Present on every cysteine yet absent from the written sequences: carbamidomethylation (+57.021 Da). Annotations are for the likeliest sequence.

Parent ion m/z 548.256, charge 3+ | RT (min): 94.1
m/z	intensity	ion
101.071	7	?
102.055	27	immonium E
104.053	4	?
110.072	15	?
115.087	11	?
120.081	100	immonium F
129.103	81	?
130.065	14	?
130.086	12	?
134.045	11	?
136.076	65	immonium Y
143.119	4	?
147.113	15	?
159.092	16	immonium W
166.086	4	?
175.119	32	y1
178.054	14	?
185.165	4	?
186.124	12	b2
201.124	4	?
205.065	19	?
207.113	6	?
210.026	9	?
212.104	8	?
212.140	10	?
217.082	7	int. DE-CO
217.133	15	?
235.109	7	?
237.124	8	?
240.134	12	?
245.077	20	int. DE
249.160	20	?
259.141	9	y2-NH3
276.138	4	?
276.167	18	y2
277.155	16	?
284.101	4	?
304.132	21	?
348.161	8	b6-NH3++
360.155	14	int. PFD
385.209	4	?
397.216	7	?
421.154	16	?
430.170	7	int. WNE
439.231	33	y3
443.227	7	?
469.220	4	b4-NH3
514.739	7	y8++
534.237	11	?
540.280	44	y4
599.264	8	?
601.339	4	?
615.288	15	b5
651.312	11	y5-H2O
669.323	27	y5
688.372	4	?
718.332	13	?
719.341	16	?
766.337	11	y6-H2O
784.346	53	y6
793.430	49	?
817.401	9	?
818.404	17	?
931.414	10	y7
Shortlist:
* GKWNEPFDETYTR - 0.99
Modifications: none
Molecular formula: C74H103N19O24
Explained intensity: 51%
Bond coverage: 9 of 12
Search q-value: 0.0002
Taxon: Homo sapiens
Observed mass: 1641.746 Da
Order not shown by the fragments: G1-K2, W3-E5

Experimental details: The study covers Homo sapiens and Mus musculus. Sample conditions: material: iPSC-derived cardiomyocytes; time: day 17 of differentiation; extract: mitochondria-enriched protein extract. Cleavage enzyme: trypsin. Data were collected on Q Exactive.